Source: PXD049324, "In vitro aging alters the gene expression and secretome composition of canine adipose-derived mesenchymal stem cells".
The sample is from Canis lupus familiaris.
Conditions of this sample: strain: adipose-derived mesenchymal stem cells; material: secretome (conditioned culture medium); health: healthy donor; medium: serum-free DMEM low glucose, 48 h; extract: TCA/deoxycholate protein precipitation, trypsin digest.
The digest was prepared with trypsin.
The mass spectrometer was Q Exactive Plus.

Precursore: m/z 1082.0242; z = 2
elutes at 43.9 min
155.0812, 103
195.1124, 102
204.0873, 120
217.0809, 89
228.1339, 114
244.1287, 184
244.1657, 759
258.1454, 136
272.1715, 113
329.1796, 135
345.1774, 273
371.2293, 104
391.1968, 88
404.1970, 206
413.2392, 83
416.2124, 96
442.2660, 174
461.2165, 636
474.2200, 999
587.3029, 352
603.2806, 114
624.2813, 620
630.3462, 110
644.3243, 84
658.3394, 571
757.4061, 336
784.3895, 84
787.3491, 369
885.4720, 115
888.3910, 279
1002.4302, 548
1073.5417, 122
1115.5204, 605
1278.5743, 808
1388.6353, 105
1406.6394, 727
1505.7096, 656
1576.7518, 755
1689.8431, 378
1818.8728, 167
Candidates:
- TDKELAVQYLNTYYGC[Carbamidomethyl]PK (99%)
Mods: carbamidomethylation on C16; Monoisotopic mass: 2162.0354 Da; Mass error: -0.7 ppm; Explained intensity: 92%; Cleavages seen: 15 of 17; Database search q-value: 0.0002; Residues the ladder does not order: T1-D2, P17-K18
Matched peaks: 217.0809 b2 | 228.1339 VQ internal | 244.1287 DK internal | 244.1657 y2 | 258.1454 KE internal | 329.1796 LNT internal | 345.1774 b3 | 371.2293 KEL internal | 391.1968 VQY internal | 404.1970 y3 | 413.2392 ELAV internal | 442.2660 KELA internal | 461.2165 y4 | 474.2200 b4 | 587.3029 b5 | 624.2813 y5 | 630.3462 a6 | 658.3394 b6 | 757.4061 b7 | 787.3491 y6 | 885.4720 b8 | 888.3910 y7 | 1002.4302 y8 | 1115.5204 y9 | 1278.5743 y10 | 1388.6353 y11-H2O | 1406.6394 y11 | 1505.7096 y12 | 1576.7518 y13 | 1689.8431 y14 | 1818.8728 y15